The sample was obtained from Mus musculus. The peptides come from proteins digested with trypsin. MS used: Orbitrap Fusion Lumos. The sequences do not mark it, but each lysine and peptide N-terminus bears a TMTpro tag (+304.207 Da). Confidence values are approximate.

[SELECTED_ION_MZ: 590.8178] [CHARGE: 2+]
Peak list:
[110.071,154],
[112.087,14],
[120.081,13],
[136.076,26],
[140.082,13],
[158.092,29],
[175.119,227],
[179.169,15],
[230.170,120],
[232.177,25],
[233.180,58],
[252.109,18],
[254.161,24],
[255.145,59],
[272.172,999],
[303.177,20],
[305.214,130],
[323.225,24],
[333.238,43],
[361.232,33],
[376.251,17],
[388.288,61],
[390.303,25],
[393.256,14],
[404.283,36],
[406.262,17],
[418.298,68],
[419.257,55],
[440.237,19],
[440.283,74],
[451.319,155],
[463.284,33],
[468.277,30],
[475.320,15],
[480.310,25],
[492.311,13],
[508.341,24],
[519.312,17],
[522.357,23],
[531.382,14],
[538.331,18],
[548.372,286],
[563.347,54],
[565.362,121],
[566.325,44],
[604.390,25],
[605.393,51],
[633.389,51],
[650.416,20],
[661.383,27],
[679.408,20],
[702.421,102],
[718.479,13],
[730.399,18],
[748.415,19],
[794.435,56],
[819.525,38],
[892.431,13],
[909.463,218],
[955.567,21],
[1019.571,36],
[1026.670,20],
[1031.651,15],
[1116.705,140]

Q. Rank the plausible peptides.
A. NFLDDPR - confident

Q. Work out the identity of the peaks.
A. 112.087 = imm. R-NH3; 120.081 = imm. F; 158.092 = y1-NH3; 175.119 = y1; 254.161 = y2-H2O; 255.145 = y2-NH3; 272.172 = y2; 305.214 = cleaved tag; 419.257 = b1; 538.331 = a2; 566.325 = b2; 679.408 = b3; 794.435 = b4; 892.431 = b5-NH3; 909.463 = b5

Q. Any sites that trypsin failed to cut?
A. There are none.